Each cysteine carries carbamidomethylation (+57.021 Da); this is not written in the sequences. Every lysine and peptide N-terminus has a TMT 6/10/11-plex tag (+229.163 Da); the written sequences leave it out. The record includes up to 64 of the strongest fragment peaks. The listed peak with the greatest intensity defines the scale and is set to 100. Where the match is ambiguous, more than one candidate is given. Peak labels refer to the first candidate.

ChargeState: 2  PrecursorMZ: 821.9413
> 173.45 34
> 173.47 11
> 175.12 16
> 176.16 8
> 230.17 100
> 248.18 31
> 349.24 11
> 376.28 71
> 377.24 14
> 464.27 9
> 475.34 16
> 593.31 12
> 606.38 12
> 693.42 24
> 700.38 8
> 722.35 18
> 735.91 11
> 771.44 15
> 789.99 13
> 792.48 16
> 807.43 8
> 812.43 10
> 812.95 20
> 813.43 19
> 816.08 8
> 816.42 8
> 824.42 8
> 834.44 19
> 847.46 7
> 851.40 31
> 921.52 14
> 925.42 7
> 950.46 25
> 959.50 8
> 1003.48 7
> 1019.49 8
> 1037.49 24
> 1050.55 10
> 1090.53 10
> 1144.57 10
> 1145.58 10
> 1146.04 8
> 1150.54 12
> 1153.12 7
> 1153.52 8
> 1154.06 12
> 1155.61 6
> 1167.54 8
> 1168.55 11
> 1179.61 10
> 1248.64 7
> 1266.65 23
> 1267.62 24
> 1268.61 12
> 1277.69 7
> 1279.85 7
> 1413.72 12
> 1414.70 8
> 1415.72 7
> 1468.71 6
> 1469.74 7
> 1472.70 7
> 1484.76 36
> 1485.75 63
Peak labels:
ion	m/z
tag ion	230.17
y1+	376.28
b5+	851.40
b6+	950.46
y4+	693.42
b7+	1037.49
b9+	1267.62
y9+	1266.65
parent-H2O++	812.95
parent-NH3++	813.43
b4+	722.35
y5+	792.48
y2+	475.34
y6+	921.52
b1+	377.24
y3+	606.38
b3+	593.31
b8-H2O+	1150.54
b8+	1168.55
a1+	349.24
y7+	1050.55
y8+	1179.61
b2+	464.27
b7-H2O+	1019.49
y9-H2O+	1248.64
Ranking: {"FSEEEVSMVK": "99%"}
Mods: only the fixed ones
Chemical formula: C67[13C]8H121N13[15N]2O23S
Theoretical neutral mass: 1641.8690 Da
Bonds covered: 9 of 9
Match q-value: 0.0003
Neutral mass: 1641.868 Da
Stretches of unproven order: none

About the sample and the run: The sample under study is from Arabidopsis thaliana. Conditions of this sample: material: seedling. The protease used was trypsin. How were the spectra acquired? On Q Exactive, using HCD.